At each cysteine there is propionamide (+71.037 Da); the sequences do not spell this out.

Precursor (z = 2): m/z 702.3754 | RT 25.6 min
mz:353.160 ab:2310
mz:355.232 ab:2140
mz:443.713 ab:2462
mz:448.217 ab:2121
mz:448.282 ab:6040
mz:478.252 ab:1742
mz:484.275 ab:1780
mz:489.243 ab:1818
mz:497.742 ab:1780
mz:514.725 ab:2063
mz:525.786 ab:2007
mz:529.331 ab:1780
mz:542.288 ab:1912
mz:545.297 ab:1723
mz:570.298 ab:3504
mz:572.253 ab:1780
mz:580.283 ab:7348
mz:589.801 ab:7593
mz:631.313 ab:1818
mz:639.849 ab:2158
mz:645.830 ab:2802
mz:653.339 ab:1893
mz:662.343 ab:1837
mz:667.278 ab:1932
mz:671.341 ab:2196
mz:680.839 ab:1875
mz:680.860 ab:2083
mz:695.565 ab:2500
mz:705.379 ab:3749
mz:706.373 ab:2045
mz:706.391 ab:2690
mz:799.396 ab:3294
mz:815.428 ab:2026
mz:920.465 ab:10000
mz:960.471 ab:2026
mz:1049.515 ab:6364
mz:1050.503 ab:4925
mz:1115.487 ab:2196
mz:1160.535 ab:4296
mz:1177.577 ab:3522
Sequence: LLQESQQETTVK
Confidence: 99%
PTMs: none; Calculated mass: 1402.7304 Da; Mass error: +4.2 ppm; Measured neutral mass: 1402.736 Da; Order not shown by the fragments: S5-Q6, Q7-E8, T9-K12
Marked peaks: 448.282 = y4, 705.379 = y6, 920.465 = y8, 1049.515 = y9, 1177.577 = y10, 645.830 = y11++, 355.232 = b3, 484.275 = b4, 815.428 = y7-H2O, 1160.535 = y10-NH3, 580.283 = y10-H2O++

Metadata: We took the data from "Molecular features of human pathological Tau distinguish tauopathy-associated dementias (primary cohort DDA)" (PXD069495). Organism(s): Homo sapiens. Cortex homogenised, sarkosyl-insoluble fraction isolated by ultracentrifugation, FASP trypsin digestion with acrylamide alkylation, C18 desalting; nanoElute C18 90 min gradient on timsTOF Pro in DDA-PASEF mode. Proteolysis: trypsin. MS used: timsTOF Pro.